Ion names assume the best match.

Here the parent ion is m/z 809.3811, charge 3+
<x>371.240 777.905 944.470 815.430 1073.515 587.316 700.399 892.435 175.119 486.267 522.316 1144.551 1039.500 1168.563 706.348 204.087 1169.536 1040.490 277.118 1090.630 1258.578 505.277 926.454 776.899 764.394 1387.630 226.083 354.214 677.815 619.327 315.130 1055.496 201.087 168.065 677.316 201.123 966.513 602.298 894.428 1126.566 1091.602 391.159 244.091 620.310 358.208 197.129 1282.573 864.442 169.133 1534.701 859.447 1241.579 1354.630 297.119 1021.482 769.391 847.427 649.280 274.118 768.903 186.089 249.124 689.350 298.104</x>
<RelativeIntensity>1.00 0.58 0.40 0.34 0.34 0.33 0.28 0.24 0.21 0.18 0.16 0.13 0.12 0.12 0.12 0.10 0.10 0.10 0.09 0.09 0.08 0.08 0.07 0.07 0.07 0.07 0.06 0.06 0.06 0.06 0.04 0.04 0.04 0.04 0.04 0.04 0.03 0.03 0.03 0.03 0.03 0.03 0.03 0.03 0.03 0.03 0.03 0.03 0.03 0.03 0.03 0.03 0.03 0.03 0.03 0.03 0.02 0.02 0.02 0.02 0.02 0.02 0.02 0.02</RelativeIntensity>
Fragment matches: 169.133 [internal-PV-CO], 175.119 [y(1)], 186.089 [internal-NA], 197.129 [internal-PV], 201.087 [internal-AE], 226.083 [internal-EN-H2O], 244.091 [internal-EN], 249.124 [internal-FE-CO], 274.118 [internal-SW], 277.118 [internal-FE], 297.119 [internal-ENA-H2O], 315.130 [internal-ENA], 354.214 [y(3)-NH3], 358.208 [b(4)], 371.240 [y(3)], 391.159 [internal-FEN], 486.267 [y(4)], 505.277 [b(5)], 587.316 [y(5)], 602.298 [b(6)-NH3], 619.327 [b(6)], 677.316 [b(12) 2+], 700.399 [y(6)], 706.348 [b(7)], 815.430 [y(7)], 864.442 [a(8)], 892.435 [b(8)], 926.454 [y(8)-H2O], 944.470 [y(8)], 1021.482 [b(9)-H2O], 1039.500 [b(9)], 1055.496 [y(9)-H2O], 1073.515 [y(9)], 1144.551 [y(10)], 1282.573 [b(11)], 1387.630 [y(12)], 1534.701 [y(13)]
Putative peptide: KASAFNSWFENAEEDLTDPVR
Chance of being right: 99%
Chemical formula: C107H156N28O37
Monoisotopic mass: 2425.1186 Da
Backbone bonds with an ion: 15 of 20
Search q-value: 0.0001
Protein: Spectrin alpha chain, non-erythrocytic 1 (SPTAN1, Q13813)
Residues the ladder does not order: K1-A4, E10-N11, P19-V20

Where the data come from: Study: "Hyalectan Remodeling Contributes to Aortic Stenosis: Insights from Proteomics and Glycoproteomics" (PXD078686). This one is from Homo sapiens. Sample conditions: material: aortic valve leaflet; extract: 4 M guanidine hydrochloride extract (core matrisome), deglycosylated. Digest: trypsin. Instrument: Q Exactive HF, HCD.